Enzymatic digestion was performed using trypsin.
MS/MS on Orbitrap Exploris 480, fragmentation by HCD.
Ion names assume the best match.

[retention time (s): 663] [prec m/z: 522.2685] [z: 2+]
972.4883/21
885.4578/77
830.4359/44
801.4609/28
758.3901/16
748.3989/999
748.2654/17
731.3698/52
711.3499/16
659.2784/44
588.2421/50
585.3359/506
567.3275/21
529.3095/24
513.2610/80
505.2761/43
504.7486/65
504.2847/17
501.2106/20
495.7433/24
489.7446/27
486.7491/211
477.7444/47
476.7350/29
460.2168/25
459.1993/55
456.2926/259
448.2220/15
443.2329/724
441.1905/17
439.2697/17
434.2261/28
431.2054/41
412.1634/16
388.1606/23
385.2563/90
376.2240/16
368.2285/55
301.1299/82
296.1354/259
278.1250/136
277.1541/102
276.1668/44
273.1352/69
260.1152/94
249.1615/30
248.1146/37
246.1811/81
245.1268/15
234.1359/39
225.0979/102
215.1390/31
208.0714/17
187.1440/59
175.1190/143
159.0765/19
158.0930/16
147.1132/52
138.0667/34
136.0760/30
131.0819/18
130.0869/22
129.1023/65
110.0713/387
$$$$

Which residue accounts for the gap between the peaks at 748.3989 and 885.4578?
The gap equals 137.0589 and corresponds to histidine (H), which has a residue mass of 137.0589.

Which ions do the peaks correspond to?
175.1190 is y1, 385.2563 is y3, 456.2926 is y4, 585.3359 is y5, 748.3989 is y6, 885.4578 is y7, 443.2329 is y7²⁺, 972.4883 is y8, 486.7491 is y8²⁺, 159.0765 is b2, 296.1354 is b3, 459.1993 is b4, 588.2421 is b5, 659.2784 is b6, 158.0930 is y1-NH3, 368.2285 is y3-NH3, 439.2697 is y4-NH3, 567.3275 is y5-H2O, 731.3698 is y6-NH3, 434.2261 is y7-H2O²⁺, 477.7444 is y8-H2O²⁺, 278.1250 is b3-H2O, 441.1905 is b4-H2O, 131.0819 is a2, 431.2054 is a4, 513.2610 is prec-H2O²⁺, 225.0979 is int SH, 273.1352 is int HY-CO, 301.1299 is int HY, 388.1606 is int SHY, 501.2106 is int HYEA, 110.0713 is immonium H, 136.0760 is immonium Y

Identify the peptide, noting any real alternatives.
ASHYEAPIR
Reliability: firm